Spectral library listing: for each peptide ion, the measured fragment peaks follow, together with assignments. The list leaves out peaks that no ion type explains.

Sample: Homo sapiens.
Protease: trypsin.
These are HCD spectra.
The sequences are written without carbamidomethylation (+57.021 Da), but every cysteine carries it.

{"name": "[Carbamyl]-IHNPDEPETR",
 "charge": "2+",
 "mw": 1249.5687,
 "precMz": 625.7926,
 "data": [[129.102, 213, "a1"], [175.119, 174, "y1"], [252.109, 395, "internal HN"], [276.167, 224, "y2"], [294.156, 392, "b2"], [408.200, 132, "b3"], [485.236, 96, "y4-NH3"], [502.262, 287, "y4"], [547.747, 109, "y9++"], [613.296, 74, "y5-H2O"], [631.305, 443, "y5"], [843.385, 1000, "y7"], [940.404, 85, "y8-NH3"], [957.428, 505, "y8"]]}
ID confidence: 99%

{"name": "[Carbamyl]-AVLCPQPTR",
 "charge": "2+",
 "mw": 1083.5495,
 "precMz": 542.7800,
 "data": [[84.045, 43, "immonium Q-NH3"], [86.097, 1000, "immonium L/I"], [87.056, 41, "a1"], [115.050, 104, "b1"], [133.043, 104, "immonium C(cam)"], [175.119, 231, "y1"], [186.124, 87, "a2"], [214.118, 513, "b2"], [226.119, 60, "internal PQ"], [274.122, 44, "internal LC"], [327.202, 101, "b3"], [356.191, 86, "y3-NH3"], [373.222, 98, "y3"], [598.330, 539, "y5"], [758.360, 243, "y6"], [871.445, 109, "y7"]]}
ID confidence: 99%